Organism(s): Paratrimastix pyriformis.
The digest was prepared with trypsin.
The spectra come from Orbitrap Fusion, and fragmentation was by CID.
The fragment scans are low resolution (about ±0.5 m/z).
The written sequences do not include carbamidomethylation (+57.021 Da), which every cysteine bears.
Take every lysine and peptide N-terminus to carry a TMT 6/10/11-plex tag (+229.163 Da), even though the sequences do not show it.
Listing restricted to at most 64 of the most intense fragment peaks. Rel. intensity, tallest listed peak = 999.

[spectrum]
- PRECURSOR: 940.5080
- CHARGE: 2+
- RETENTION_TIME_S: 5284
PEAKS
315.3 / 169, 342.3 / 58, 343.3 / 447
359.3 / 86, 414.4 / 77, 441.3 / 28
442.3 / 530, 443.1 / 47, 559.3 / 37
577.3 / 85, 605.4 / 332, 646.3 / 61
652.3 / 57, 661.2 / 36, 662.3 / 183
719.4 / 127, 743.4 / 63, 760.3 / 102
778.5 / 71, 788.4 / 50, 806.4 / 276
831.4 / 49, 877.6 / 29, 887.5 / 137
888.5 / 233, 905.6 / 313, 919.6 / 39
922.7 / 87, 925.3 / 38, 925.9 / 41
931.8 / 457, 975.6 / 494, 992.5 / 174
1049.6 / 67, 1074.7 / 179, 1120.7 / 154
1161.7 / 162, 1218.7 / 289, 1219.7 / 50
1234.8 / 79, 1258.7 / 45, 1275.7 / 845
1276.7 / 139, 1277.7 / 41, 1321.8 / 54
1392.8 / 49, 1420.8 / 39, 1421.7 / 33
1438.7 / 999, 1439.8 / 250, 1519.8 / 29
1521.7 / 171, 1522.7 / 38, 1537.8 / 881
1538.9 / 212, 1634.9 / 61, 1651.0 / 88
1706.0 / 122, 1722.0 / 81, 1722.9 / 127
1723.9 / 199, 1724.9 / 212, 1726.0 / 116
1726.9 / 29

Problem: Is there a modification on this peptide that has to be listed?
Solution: The answer is no.

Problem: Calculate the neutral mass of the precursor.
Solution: 1879.001 Da, the result of (m/z minus 1.00728) times 2.

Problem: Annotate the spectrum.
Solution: y3 +LAR (359.3); y5 +AE (559.3); y6 +S (646.3); y7 +N (760.3); y8 +A (831.4); y9 +G (888.5); y10 +S (975.6); y11 +V (1074.7); y12 +S (1161.7); y13 +G (1218.7); y14 +G (1275.7); y15 +Y (1438.7); y16 +V (1537.8); b1 +I (343.3); b2 +V (442.3); b3 +Y (605.4); b4 +G (662.3); b5 +G (719.4); b6 +S (806.4); b7 +V (905.6); b8 +S (992.5); b9 +G (1049.6); b10 +A (1120.7); b11 +N (1234.8); b12 +S (1321.8); b13 +A (1392.8); b14 +E (1521.7); b15 +L (1634.9); b16 +A (1706.0); y3-NH3 (342.3); y7-NH3 (743.4); y14-NH3 (1258.7); y15-H2O (1420.8); y16-H2O (1519.8); b6-H2O (788.4); b7-H2O (887.5); a1 (315.3); a2 (414.4); a6 (778.5); a7 (877.6); parent-H2O(2+) (931.8); b2 iso1 (443.1); y13 iso1 (1219.7); y14 iso1 (1276.7); y15 iso1 (1439.8); b14 iso1 (1522.7); y16 iso1 (1538.9)

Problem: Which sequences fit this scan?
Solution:
  IVYGGSVSGANSAELAR, probability 0.99

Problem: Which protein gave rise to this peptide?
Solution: Triosephosphate isomerase (TPI, A0SNX0), residues 209 to 225.

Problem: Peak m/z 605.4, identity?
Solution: m/z 605.4 represents b3, namely the first 3 residues (IVY), charge 1+.